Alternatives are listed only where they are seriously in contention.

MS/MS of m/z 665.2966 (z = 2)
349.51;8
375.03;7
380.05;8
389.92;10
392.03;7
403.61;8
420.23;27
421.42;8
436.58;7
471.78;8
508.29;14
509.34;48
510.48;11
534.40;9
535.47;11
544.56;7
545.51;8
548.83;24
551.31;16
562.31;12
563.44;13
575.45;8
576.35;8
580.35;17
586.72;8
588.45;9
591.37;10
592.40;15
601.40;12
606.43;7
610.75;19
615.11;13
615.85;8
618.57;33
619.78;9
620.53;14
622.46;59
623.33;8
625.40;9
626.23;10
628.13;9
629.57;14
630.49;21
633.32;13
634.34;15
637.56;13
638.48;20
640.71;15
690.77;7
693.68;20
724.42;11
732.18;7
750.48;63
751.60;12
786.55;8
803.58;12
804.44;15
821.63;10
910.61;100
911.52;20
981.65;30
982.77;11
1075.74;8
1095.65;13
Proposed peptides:
1. FSNAC[Carbamidomethyl]GAIC[Carbamidomethyl]TTK [99%]
Monoisotopic mass: 1328.5853 Da
Precursor error: -5.0 ppm
Explained intensity: 52%
Bond coverage: 8 of 11
Neutral mass: 1328.579 Da
Residues whose order the peaks leave open: F1-S2, T10-K12
Explained peaks: [(349.51, "y3"), (509.34, "y4"), (622.46, "y5"), (693.68, "y6"), (750.48, "y7"), (910.61, "y8"), (981.65, "y9"), (1095.65, "y10"), (420.23, "b4"), (580.35, "b5"), (637.56, "b6"), (821.63, "b8"), (562.31, "b5-H2O"), (563.44, "b5-NH3"), (803.58, "b8-H2O"), (804.44, "b8-NH3"), (421.42, "b4 M+1"), (510.48, "y4 M+1"), (623.33, "y5 M+1"), (751.60, "y7 M+1"), (911.52, "y8 M+1"), (982.77, "y9 M+1")]

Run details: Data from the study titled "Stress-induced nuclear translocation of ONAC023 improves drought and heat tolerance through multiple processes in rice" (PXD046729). In terms of species, the sample is from Oryza sativa. Conditions of this sample: strain: Zhonghua 11 (japonica); material: seedlings; extract: anti-FLAG immunoprecipitation, in-gel trypsin digest. The instrument was LTQ Orbitrap Velos. The fragment scans are low resolution (about ±0.5 m/z).